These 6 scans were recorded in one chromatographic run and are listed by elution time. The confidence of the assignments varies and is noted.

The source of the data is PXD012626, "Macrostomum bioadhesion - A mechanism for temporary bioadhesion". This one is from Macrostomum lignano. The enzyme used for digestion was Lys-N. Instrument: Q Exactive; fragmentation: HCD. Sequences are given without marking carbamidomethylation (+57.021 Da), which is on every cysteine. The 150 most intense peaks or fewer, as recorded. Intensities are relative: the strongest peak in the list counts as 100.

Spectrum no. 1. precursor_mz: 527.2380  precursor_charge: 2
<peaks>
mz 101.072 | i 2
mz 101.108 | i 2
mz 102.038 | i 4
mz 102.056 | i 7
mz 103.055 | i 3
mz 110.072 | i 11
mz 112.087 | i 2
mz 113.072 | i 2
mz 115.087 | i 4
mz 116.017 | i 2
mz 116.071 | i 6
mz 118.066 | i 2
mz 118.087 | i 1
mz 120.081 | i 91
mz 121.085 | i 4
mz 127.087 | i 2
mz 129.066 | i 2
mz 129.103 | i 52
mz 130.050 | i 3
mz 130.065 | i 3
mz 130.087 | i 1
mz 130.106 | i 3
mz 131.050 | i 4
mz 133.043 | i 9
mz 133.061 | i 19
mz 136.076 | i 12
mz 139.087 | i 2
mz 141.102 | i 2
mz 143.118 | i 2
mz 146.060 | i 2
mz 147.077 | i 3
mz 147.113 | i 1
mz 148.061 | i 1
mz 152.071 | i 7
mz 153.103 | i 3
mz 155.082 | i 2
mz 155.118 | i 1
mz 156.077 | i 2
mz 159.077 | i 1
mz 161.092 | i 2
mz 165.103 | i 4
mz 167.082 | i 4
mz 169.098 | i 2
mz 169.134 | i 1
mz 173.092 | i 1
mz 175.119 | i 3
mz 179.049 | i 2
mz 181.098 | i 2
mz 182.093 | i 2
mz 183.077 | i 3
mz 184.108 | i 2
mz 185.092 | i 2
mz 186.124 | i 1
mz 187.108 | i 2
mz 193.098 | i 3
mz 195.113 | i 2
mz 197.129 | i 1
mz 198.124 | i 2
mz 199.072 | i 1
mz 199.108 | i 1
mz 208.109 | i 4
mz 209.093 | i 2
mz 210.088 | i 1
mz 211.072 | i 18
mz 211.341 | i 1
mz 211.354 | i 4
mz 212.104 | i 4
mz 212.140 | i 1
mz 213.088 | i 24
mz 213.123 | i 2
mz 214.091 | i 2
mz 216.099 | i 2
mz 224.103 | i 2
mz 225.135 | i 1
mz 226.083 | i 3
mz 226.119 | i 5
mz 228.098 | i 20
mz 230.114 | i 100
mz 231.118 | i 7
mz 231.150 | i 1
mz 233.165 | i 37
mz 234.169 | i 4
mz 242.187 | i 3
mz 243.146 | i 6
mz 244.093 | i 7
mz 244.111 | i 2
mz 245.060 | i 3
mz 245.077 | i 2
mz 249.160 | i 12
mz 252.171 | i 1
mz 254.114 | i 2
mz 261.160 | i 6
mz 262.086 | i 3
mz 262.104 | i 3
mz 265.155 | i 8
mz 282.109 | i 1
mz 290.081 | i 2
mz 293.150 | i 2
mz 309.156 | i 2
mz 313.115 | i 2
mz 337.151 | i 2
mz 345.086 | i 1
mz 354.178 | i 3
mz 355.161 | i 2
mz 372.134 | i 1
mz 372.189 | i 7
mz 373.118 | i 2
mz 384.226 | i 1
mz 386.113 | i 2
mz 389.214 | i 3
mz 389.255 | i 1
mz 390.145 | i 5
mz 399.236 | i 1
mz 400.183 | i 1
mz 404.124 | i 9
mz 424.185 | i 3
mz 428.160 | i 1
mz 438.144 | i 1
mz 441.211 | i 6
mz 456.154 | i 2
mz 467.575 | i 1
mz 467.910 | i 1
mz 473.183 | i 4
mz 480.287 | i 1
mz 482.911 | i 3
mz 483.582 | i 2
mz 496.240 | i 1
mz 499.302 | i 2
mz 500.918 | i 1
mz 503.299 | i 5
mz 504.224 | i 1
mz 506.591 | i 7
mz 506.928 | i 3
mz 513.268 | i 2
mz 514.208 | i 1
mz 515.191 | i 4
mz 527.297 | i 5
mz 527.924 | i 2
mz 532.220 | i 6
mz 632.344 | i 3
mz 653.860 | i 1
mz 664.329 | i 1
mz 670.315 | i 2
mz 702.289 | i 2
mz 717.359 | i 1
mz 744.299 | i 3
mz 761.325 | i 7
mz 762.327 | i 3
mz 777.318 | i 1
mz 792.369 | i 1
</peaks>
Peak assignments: none
Peptide call: not identified
Neutral mass: 1052.461 Da

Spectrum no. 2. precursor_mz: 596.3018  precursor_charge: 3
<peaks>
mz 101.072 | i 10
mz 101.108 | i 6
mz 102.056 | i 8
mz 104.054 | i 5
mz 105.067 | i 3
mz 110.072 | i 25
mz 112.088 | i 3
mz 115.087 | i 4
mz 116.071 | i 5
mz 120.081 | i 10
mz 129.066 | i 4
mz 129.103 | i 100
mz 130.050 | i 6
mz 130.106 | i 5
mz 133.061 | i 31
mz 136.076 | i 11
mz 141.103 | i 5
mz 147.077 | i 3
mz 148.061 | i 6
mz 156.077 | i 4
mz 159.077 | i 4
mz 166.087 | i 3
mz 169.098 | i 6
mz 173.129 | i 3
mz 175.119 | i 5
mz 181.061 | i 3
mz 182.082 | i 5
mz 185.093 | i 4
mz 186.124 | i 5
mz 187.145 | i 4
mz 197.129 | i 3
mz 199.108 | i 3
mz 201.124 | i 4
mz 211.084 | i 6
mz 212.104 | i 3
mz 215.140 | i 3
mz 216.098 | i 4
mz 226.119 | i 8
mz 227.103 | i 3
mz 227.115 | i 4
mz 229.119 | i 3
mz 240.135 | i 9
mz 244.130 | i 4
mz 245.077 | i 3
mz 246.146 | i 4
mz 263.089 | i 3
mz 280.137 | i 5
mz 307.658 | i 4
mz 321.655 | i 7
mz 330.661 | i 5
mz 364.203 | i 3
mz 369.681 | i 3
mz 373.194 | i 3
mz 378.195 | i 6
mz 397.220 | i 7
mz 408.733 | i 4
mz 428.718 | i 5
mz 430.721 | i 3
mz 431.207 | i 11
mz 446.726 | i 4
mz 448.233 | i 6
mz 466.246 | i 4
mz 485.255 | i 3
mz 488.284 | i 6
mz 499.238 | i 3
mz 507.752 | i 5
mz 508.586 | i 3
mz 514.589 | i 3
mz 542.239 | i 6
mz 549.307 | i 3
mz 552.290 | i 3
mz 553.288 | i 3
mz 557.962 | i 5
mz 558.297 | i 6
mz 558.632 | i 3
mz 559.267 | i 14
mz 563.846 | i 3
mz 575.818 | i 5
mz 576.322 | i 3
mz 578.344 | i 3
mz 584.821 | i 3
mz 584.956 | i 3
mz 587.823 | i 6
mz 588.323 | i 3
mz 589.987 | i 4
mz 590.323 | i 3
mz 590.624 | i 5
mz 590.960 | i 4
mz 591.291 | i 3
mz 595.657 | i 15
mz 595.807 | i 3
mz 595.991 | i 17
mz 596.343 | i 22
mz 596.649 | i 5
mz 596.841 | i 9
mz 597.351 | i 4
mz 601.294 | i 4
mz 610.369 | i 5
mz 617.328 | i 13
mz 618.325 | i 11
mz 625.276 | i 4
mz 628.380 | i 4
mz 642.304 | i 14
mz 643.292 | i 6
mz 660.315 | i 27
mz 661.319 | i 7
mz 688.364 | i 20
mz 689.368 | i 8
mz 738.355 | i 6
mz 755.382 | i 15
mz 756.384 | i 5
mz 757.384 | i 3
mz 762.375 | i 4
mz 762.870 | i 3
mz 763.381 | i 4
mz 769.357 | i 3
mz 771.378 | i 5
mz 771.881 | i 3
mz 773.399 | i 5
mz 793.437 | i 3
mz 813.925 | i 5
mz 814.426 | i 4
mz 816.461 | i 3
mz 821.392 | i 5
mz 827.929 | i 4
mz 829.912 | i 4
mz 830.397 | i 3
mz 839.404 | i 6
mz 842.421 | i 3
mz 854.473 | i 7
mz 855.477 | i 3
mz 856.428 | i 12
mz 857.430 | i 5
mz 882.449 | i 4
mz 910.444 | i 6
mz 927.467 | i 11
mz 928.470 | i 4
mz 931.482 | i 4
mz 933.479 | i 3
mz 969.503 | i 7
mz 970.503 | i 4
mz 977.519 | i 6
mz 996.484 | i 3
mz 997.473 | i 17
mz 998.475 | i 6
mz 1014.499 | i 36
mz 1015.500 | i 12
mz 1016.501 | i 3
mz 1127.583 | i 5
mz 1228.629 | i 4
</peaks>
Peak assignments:
| m/z | ion |
|---|---|
| 133.06 | y1 |
| 246.15 | y2 |
| 755.38 | y6 |
| 378.20 | y6(2+) |
| 856.43 | y7 |
| 428.72 | y7(2+) |
| 927.47 | y8 |
| 1014.50 | y9 |
| 507.75 | y9(2+) |
| 1127.58 | y10 |
| 1228.63 | y11 |
| 186.12 | b2 |
| 431.21 | b5 |
| 559.27 | b6 |
| 280.14 | b6(2+) |
| 660.32 | b7 |
| 330.66 | b7(2+) |
| 773.40 | b8 |
| 430.72 | b9(2+) |
| 771.38 | b15(2+) |
| 827.93 | b16(2+) |
| 229.12 | y2-NH3 |
| 601.29 | y5-NH3 |
| 738.36 | y6-NH3 |
| 369.68 | y6-NH3(2+) |
| 839.40 | y7-NH3 |
| 910.44 | y8-NH3 |
| 996.48 | y9-H2O |
| 997.47 | y9-NH3 |
| 499.24 | y9-NH3(2+) |
| 821.39 | y16-NH3(2+) |
| 169.10 | b2-NH3 |
| 226.12 | b3-NH3 |
| 542.24 | b6-NH3 |
| 642.30 | b7-H2O |
| 643.29 | b7-NH3 |
| 321.66 | b7-H2O(2+) |
| 842.42 | b9-H2O |
| 762.38 | b15-H2O(2+) |
| 101.11 | a1 |
| 590.62 | p-NH3(3+) |
| 159.08 | internal-SA |
| 173.13 | internal-IS-CO |
| 187.15 | internal-TI-CO |
| 197.13 | internal-TI-H2O |
| 201.12 | internal-IS |
| 215.14 | internal-TI |
| 101.07 | Q immonium |
| 102.06 | E immonium |
| 104.05 | M immonium |
| 110.07 | H immonium |
| 112.09 | R-NH3 immonium |
| 590.96 | p-NH3(3+) M+1 |
| 591.29 | p-NH3(3+) M+2 |
| 661.32 | b7 M+1 |
| 756.38 | y6 M+1 |
| 757.38 | y6 M+2 |
| 762.87 | b15-H2O(2+) M+1 |
| 771.88 | b15(2+) M+1 |
| 857.43 | y7 M+1 |
| 928.47 | y8 M+1 |
| 998.48 | y9-NH3 M+1 |
| 1015.50 | y9 M+1 |
| 1016.50 | y9 M+2 |
Peptide call: KGGGMQTISATHRESLN - firm
Formula: C72H123N25O26S; Mass error: +2.5 ppm; Share of listed intensity explained: 46%; Neutral mass: 1785.884 Da

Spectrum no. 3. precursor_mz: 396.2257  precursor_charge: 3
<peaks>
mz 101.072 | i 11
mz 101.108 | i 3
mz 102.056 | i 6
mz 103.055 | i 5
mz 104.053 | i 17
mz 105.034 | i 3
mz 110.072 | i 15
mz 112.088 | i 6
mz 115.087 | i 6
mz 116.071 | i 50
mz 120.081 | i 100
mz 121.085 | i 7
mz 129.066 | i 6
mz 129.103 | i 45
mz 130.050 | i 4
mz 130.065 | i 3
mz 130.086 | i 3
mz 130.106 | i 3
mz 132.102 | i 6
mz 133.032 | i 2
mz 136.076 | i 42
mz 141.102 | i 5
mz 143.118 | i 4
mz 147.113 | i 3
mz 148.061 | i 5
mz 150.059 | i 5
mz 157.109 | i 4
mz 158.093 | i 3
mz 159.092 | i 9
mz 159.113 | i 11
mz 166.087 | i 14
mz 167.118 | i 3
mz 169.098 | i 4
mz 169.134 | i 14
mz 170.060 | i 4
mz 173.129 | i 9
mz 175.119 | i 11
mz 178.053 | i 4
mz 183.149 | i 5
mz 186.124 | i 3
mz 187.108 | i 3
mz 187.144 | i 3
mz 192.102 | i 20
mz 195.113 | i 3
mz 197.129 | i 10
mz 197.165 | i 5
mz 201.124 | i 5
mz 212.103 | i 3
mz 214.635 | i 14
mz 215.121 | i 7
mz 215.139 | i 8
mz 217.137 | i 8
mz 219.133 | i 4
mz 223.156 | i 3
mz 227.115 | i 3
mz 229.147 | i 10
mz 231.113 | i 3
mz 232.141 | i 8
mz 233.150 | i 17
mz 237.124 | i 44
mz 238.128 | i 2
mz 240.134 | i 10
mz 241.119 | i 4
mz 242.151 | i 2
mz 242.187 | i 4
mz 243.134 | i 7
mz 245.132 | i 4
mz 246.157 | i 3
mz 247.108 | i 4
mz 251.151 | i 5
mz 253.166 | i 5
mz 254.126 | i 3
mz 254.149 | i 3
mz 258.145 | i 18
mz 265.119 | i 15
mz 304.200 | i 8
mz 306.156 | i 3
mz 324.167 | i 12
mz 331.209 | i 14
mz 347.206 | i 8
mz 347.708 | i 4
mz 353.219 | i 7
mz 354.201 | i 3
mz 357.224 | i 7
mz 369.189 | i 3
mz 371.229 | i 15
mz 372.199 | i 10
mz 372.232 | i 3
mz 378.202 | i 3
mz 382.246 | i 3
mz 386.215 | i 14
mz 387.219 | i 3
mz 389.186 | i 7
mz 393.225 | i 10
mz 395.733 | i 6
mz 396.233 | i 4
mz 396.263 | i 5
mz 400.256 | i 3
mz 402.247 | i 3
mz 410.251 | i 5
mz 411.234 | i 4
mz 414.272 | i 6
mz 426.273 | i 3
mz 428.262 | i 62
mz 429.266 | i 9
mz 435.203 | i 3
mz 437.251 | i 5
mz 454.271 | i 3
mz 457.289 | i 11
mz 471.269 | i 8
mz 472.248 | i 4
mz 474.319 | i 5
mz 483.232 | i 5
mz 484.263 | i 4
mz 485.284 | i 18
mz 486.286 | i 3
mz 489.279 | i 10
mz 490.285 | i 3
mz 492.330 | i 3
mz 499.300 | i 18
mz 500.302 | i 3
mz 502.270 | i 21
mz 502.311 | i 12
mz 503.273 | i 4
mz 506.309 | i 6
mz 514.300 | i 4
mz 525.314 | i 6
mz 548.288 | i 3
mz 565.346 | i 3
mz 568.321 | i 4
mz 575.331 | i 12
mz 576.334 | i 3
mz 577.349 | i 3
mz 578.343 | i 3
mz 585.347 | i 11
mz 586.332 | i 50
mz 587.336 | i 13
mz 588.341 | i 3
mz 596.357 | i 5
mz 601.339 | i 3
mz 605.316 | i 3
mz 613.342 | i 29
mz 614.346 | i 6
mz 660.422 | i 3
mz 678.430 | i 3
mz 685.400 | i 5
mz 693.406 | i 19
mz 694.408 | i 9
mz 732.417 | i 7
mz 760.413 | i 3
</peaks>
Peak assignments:
| m/z | ion |
|---|---|
| 116.07 | y1 |
| 386.22 | y3 |
| 499.30 | y4 |
| 586.33 | y5 |
| 685.40 | y6 |
| 258.15 | b2 |
| 371.23 | b3 |
| 502.27 | b4 |
| 601.34 | b5 |
| 212.10 | y2-H2O |
| 369.19 | y3-NH3 |
| 568.32 | y5-H2O |
| 240.13 | b2-H2O |
| 241.12 | b2-NH3 |
| 353.22 | b3-H2O |
| 354.20 | b3-NH3 |
| 484.26 | b4-H2O |
| 101.11 | a1 |
| 357.22 | internal-SLR |
| 471.27 | internal-SLRN |
| 102.06 | E immonium |
| 104.05 | M immonium |
| 112.09 | R-NH3 immonium |
| 372.23 | b3 M+1 |
| 387.22 | y3 M+1 |
| 500.30 | y4 M+1 |
| 503.27 | b4 M+1 |
| 587.34 | y5 M+1 |
| 588.34 | y5 M+2 |
Peptide call: KELMVSLRNP - firm
Formula: C51H91N15O15S; Mass error: +1.1 ppm; Share of listed intensity explained: 23%; Neutral mass: 1185.655 Da

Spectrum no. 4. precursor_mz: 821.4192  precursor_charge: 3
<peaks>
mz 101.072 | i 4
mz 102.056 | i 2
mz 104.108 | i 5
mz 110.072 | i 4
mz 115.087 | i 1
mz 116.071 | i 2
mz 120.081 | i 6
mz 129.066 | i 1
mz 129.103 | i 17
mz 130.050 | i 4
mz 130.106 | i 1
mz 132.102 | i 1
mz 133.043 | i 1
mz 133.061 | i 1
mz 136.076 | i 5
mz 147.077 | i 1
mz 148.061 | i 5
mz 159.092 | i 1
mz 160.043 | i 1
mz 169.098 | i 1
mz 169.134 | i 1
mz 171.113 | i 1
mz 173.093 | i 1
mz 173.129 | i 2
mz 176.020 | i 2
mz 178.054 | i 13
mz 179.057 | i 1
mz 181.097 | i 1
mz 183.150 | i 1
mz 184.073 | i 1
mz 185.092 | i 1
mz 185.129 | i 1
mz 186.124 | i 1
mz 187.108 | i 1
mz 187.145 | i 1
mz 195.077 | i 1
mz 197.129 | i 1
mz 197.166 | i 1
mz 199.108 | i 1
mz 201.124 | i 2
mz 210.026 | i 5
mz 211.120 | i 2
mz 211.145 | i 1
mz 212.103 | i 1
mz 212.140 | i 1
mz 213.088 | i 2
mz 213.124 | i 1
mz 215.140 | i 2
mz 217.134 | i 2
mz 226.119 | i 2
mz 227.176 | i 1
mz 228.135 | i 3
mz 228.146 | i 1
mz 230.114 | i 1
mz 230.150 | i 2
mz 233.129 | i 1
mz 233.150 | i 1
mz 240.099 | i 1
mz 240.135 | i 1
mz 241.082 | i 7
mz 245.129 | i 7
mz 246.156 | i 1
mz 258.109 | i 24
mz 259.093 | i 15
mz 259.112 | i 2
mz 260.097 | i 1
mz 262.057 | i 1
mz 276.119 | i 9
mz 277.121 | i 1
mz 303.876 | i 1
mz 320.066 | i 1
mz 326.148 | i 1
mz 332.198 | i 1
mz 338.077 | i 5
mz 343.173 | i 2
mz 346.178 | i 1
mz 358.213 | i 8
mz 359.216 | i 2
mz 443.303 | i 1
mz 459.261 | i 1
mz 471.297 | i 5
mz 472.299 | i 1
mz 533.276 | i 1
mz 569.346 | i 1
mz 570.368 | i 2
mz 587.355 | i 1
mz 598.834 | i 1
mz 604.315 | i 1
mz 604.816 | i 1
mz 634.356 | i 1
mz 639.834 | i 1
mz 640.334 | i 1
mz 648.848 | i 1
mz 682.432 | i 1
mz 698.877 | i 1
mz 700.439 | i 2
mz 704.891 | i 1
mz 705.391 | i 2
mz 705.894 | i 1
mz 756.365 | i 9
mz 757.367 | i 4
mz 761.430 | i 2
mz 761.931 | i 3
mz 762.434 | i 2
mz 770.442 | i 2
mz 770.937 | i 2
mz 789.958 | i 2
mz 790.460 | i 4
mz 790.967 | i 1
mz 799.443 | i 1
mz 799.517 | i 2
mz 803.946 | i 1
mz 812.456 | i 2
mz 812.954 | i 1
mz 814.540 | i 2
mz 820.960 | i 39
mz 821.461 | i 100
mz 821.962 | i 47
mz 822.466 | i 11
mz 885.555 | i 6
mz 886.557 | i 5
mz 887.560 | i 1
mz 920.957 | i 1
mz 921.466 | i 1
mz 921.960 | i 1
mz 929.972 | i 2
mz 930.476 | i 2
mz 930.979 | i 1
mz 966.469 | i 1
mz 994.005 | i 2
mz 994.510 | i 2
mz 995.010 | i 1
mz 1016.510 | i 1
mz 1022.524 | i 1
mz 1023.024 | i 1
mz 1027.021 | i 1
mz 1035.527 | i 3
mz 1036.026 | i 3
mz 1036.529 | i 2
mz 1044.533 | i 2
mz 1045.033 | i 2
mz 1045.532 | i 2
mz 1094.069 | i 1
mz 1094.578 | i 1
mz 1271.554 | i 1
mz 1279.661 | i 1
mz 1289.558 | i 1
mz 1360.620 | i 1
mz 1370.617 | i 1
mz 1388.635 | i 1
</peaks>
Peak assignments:
| m/z | ion |
|---|---|
| 148.06 | y1 |
| 276.12 | y2 |
| 230.15 | b2 |
| 587.36 | b5 |
| 700.44 | b6 |
| 799.52 | b7 |
| 929.97 | b16(2+) |
| 994.01 | b17(2+) |
| 1044.53 | b18(2+) |
| 1094.07 | b19(2+) |
| 130.05 | y1-H2O |
| 258.11 | y2-H2O |
| 259.09 | y2-NH3 |
| 212.14 | b2-H2O |
| 213.12 | b2-NH3 |
| 569.35 | b5-H2O |
| 682.43 | b6-H2O |
| 921.47 | b16-NH3(2+) |
| 1035.53 | b18-H2O(2+) |
| 346.18 | internal-TPF |
| 358.21 | internal-PFI |
| 459.26 | internal-TPFI |
| 471.30 | internal-PFIL |
| 570.37 | internal-PFILV |
| 101.07 | Q immonium |
| 102.06 | E immonium |
| 120.08 | F immonium |
| 133.04 | C(cam) immonium |
| 259.11 | y2-H2O M+1 |
| 260.10 | y2-NH3 M+1 |
| 277.12 | y2 M+1 |
| 359.22 | internal-PFI M+1 |
| 472.30 | internal-PFIL M+1 |
| 921.96 | b16-NH3(2+) M+1 |
| 930.48 | b16(2+) M+1 |
| 930.98 | b16(2+) M+2 |
| 994.51 | b17(2+) M+1 |
| 995.01 | b17(2+) M+2 |
| 1036.03 | b18-H2O(2+) M+1 |
| 1036.53 | b18-H2O(2+) M+2 |
| 1045.03 | b18(2+) M+1 |
| 1045.53 | b18(2+) M+2 |
| 1094.58 | b19(2+) M+1 |
Peptide call: KTPFILVGTQCDLRNDQTVQE - good
Formula: C105H172N30O36S; Mass error: +3.5 ppm; Share of listed intensity explained: 25%; Neutral mass: 2461.236 Da

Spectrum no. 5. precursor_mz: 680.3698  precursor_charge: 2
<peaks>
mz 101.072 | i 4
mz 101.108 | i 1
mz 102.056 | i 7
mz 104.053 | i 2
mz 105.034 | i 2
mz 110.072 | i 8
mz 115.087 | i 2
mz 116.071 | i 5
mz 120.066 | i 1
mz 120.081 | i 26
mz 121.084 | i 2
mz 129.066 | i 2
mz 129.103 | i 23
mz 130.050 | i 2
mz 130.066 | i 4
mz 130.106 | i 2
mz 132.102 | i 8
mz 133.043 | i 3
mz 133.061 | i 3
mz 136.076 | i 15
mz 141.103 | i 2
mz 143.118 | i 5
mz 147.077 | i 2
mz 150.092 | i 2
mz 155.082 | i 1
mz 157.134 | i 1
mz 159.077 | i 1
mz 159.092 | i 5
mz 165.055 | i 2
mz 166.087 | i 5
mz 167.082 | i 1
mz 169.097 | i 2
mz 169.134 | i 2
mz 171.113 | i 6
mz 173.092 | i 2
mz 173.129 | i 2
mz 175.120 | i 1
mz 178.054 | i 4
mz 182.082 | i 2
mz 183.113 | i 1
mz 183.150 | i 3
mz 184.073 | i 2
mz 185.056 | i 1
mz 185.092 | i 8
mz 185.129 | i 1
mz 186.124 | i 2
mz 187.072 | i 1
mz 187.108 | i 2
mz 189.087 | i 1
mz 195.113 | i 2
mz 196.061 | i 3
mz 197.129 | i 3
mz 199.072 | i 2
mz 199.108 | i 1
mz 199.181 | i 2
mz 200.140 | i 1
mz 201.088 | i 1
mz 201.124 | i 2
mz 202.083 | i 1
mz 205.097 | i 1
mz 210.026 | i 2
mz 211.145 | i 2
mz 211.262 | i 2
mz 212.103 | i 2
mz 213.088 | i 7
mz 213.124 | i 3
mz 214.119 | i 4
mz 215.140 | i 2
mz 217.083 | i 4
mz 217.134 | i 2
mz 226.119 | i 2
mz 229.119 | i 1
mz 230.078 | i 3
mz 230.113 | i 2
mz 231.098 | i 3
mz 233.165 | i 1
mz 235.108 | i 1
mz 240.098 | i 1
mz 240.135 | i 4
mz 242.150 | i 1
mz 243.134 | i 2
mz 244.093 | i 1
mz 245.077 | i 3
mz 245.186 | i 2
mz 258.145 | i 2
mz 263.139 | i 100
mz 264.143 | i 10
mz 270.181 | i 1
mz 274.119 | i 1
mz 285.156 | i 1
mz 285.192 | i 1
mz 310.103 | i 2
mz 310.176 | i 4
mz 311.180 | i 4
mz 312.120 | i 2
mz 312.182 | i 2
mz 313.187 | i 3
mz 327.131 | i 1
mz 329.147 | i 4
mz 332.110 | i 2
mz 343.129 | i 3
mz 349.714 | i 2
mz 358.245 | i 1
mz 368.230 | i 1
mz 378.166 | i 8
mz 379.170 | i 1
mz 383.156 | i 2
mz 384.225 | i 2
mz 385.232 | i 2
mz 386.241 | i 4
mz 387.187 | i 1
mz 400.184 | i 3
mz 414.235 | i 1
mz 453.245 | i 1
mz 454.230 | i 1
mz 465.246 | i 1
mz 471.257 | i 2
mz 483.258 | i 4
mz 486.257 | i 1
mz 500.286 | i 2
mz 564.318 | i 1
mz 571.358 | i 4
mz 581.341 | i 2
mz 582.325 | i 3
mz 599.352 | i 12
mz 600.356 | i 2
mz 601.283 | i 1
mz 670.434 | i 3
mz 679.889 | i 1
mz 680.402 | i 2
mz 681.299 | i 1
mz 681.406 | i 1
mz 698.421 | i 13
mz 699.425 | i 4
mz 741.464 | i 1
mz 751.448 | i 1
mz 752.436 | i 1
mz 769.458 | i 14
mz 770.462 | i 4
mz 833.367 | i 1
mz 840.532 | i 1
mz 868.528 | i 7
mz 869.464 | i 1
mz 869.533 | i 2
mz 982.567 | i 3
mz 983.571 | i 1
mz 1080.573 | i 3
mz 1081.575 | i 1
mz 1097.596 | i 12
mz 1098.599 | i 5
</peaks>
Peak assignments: none
Peptide call: no confident match
Neutral mass: 1358.725 Da

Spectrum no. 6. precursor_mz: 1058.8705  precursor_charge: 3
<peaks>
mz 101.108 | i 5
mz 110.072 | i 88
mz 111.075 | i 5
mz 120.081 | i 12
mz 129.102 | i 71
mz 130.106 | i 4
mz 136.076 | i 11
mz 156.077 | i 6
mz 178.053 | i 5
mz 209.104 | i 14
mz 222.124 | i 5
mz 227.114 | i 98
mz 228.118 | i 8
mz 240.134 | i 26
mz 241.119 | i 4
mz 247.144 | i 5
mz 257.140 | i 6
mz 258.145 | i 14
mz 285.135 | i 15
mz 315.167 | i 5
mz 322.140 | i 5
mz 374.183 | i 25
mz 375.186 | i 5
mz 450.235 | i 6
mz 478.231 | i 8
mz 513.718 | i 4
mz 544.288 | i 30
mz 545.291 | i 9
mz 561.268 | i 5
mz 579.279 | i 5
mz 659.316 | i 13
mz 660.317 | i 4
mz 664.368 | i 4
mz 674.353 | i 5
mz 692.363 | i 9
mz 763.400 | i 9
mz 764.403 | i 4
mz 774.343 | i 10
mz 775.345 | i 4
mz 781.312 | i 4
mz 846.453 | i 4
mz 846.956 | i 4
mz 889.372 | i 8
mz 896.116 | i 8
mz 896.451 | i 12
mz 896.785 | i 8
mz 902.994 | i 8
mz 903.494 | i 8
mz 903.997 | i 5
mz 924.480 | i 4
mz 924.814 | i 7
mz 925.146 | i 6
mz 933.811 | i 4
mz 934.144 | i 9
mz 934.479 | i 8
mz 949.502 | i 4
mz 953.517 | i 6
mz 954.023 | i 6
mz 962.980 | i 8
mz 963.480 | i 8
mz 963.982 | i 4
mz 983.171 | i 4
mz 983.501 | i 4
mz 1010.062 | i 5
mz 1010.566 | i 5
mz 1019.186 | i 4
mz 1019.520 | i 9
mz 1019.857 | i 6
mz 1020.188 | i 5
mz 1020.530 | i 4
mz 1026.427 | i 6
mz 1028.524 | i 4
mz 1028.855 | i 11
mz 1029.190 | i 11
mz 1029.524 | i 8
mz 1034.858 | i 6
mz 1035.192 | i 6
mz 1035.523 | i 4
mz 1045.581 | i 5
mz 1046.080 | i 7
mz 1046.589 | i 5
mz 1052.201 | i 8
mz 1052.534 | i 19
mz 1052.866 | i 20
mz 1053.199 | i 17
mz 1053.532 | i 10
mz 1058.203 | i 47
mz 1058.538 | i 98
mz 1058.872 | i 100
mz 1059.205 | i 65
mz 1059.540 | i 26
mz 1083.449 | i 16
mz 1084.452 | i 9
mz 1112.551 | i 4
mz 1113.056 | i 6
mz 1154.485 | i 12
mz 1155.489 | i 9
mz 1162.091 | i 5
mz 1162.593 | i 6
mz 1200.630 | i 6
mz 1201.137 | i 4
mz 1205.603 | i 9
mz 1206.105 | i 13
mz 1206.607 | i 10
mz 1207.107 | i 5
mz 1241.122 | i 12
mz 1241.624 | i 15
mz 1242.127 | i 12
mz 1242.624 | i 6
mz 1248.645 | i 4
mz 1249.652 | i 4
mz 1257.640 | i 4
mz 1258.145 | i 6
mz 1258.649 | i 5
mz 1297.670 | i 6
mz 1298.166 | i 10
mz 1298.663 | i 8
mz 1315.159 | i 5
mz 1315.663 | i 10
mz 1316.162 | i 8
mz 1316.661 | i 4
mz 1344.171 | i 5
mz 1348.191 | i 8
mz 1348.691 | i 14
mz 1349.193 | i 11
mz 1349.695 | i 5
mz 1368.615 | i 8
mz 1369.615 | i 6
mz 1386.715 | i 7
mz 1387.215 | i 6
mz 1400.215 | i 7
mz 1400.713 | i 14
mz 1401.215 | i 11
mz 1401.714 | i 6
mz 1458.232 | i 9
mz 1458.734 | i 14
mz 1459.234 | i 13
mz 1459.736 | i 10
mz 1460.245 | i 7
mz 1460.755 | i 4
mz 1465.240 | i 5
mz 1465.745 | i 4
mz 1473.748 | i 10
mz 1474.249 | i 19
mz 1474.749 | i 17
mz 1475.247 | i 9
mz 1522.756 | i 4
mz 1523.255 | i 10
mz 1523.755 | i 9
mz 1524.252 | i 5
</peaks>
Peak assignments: none
Peptide call: no reliable match
Neutral mass: 3173.590 Da